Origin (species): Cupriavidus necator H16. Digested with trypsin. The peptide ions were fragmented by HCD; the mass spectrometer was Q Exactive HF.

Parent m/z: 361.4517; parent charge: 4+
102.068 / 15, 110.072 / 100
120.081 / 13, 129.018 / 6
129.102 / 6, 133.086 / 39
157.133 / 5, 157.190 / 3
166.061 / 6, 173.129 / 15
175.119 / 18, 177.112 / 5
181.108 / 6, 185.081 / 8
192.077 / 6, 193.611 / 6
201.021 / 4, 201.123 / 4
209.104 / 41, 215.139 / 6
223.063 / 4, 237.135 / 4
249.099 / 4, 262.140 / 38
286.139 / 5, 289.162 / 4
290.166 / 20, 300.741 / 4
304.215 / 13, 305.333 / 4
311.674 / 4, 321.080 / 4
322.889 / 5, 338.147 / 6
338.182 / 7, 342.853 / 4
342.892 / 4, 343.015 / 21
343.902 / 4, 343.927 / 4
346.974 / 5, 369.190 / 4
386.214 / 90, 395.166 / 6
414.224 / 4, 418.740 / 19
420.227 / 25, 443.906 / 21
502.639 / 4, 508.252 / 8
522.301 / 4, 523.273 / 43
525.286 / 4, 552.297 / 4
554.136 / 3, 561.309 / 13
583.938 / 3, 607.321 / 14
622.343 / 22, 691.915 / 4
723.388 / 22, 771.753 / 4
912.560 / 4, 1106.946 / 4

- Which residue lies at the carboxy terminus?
  Arginine (R)

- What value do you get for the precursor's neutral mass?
  (m/z − 1.00728) × 4 = 1441.778 Da.

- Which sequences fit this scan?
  {"LAHEGVLTVHPNR": 0.99}

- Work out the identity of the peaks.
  {"Imm-H": 110.072, "a2": 157.133, "internal TV-28": 173.129, "y1": 175.119, "internal AH-28": 181.108, "y3^2": 193.611, "internal TV": 201.123, "internal AH": 209.104, "internal LT": 215.139, "internal VH": 237.135, "y4^2": 262.140, "internal EGV": 286.139, "y2": 289.162, "y5^2": 311.674, "internal AHE": 338.147, "internal TVH": 338.182, "y3-17": 369.190, "y3": 386.214, "internal AHEG": 395.166, "y7^2": 418.740, "y11^3": 420.227, "y12^3": 443.906, "b5": 508.252, "y4": 523.273, "y10-18^2": 552.297, "y10^2": 561.309, "b6": 607.321, "y5": 622.343, "y6": 723.388}

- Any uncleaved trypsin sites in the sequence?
  The peptide contains none.

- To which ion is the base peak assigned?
  The annotation at m/z 110.072 is Imm-H, which stands for the immonium ion of histidine.

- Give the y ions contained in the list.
  y1, y2, y3, y4, y5, y6, y7, y10, y11 and y12.

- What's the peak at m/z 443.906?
  m/z 443.906 is identified as y12^3, representing the last 12 residues (AHEGVLTVHPNR), charge 3+.